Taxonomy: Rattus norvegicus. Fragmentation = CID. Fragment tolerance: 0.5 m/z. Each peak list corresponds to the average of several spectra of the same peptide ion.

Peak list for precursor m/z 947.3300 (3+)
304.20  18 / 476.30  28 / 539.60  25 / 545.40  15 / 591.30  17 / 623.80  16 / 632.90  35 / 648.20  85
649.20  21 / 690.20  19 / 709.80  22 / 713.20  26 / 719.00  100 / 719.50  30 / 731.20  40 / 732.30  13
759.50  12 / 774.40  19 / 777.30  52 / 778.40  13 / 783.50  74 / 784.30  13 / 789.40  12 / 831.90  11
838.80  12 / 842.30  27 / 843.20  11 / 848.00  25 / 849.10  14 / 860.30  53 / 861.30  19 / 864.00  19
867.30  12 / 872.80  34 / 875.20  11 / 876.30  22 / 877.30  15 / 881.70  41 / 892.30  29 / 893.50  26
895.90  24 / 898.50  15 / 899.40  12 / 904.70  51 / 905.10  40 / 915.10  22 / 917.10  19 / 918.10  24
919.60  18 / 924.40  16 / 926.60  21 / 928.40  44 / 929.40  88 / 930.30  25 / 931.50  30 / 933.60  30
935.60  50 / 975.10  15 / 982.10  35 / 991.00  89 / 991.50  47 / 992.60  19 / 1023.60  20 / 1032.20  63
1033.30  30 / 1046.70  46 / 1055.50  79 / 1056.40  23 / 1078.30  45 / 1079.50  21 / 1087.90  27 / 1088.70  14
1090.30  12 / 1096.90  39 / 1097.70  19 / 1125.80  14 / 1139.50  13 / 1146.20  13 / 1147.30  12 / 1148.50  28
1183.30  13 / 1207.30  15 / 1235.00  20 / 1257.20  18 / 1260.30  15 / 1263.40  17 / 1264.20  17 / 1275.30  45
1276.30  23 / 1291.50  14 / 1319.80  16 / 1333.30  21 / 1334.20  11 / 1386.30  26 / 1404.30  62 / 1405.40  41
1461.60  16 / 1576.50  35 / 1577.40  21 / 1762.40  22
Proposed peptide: GSGGGGGDGEEGDGGEEGDGEEGDEGDGDER
Assignment confidence: 0.99
Chemical formula: C103H150N34O61
Calculated monoisotopic mass: 2838.9681 Da
Matched intensity: 60%
Order taken from the database: G1-G3, G6-D8, G9-E10, E22-G23, G28-D29
Ions assigned: 304.20 (y2) | 476.30 (y4) | 591.30 (y5) | 648.20 (y6) | 777.30 (y7) | 892.30 (y8) | 1078.30 (y10) | 539.60 (y10^2+) | 1207.30 (y11) | 632.90 (y12^2+) | 690.20 (y13^2+) | 719.00 (y14^2+) | 783.50 (y15^2+) | 848.00 (y16^2+) | 876.30 (y17^2+) | 904.70 (y18^2+) | 991.00 (y20^2+) | 1055.50 (y21^2+) | 1148.50 (y23^2+) | 1263.40 (y26^2+) | 1291.50 (y27^2+) | 1319.80 (y28^2+) | 860.30 (b11) | 917.10 (b12) | 1146.20 (b15) | 1275.30 (b16) | 1404.30 (b17) | 1461.60 (b18) | 1576.50 (b19) | 1762.40 (b21) | 881.70 (b21^2+) | 975.10 (b23^2+) | 1096.90 (b25^2+) | 1125.80 (b26^2+) | 1183.30 (b27^2+) | 1333.30 (b30^2+) | 875.20 (y8-NH3) | 713.20 (b10-H2O) | 842.30 (b11-H2O) | 872.80 (b21-H2O^2+) | 1087.90 (b25-H2O^2+) | 731.20 (b10 or b18^2+) | 1032.20 (b13 or b24^2+) | 649.20 (y6 M+1) | 778.40 (y7 M+1) | 843.20 (b11-H2O M+1) | 861.30 (b11 M+1) | 1079.50 (y10 M+1) | 1276.30 (b16 M+1) | 1405.40 (b17 M+1) | 1577.40 (b19 M+1)